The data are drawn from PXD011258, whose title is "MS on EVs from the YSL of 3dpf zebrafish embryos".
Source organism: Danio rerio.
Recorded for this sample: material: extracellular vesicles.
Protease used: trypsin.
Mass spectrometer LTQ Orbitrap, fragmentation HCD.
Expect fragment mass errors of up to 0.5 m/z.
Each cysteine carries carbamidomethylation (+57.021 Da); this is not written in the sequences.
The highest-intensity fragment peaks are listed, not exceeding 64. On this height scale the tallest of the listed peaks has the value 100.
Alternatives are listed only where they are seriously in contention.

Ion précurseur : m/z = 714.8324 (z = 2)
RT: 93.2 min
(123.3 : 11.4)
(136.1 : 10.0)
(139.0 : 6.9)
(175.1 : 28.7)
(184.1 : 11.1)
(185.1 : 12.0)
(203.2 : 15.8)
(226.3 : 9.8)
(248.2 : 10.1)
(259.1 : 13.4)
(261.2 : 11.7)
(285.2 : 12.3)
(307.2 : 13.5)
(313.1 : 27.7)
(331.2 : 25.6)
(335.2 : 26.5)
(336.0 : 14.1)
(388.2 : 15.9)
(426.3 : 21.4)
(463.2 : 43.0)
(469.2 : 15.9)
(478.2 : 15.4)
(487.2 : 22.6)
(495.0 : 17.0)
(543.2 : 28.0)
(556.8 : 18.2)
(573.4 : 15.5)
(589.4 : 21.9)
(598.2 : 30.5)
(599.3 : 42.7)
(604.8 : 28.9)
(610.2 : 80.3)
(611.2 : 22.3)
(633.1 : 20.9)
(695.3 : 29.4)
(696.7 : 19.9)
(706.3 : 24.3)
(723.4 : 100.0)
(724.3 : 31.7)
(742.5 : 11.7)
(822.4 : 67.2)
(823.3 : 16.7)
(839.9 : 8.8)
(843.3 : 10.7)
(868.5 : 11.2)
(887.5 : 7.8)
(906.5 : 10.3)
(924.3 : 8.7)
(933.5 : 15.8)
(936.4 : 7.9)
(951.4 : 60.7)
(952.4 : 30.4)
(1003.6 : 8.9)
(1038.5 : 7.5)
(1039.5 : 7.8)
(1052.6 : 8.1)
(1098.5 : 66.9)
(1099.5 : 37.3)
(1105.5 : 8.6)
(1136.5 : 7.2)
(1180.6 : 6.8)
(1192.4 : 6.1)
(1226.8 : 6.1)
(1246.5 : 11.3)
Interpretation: DSQFEVLFQCR (prob. 0.99)
PTMs: only the fixed ones
Calculated mass: 1427.6503 Da
Matched intensity: 52%
Cleavages seen: 9 of 10
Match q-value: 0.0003
Order not fixed by the main ion series: D1-S2
Marked peaks:
  175.1 y1
  185.1 b2-H2O
  203.2 b2
  313.1 b3-H2O
  331.2 b3
  335.2 y2
  463.2 y3
  478.2 b4
  610.2 y4
  611.2 y4 isotope
  723.4 y5
  724.3 y5 isotope
  822.4 y6
  823.3 y6 isotope
  951.4 y7
  952.4 y7 isotope
  1098.5 y8
  1099.5 y8 isotope
  1226.8 y9